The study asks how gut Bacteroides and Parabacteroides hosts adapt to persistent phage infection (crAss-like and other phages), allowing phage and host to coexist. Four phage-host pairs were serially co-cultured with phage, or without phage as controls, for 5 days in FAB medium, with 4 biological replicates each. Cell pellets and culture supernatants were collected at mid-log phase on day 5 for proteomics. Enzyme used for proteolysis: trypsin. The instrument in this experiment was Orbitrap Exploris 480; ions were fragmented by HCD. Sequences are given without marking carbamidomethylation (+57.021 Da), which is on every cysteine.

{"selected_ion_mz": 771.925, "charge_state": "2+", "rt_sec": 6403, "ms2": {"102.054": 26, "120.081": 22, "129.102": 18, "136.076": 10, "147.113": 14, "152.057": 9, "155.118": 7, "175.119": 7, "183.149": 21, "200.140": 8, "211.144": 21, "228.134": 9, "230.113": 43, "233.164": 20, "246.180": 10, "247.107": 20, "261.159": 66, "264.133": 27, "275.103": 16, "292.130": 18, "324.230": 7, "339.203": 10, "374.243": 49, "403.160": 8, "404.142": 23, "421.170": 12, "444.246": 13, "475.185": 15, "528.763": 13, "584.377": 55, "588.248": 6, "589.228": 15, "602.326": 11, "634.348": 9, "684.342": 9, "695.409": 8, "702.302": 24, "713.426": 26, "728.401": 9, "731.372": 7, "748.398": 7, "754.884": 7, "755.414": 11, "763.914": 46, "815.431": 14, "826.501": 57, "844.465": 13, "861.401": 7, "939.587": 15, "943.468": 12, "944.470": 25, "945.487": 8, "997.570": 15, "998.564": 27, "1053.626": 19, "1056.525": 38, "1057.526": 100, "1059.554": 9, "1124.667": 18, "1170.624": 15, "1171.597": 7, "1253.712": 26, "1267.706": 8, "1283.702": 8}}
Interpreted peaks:
* 261.16 = b2
* 584.38 = b5
* 374.24 = b3
* 1056.53 = y10
* 102.05 = Imm-E
* 120.08 = Imm-F
* 233.16 = a2
* 129.10 = y1-H2O
* 147.11 = y1
* 528.76 = y10(2+)
* 444.25 = y4
* 602.33 = y6
* 200.14 = y2-H2O
* 324.23 = int LLP
Best match: FLLLPVEEASPEAK (high)
PTMs: none | Chemical formula: C72H115N15O22 | Matched intensity: 29% | Cleavages seen: 7 of 13 | Order taken from the database: F1-L2, V6-E8, A9-S10, P11-A13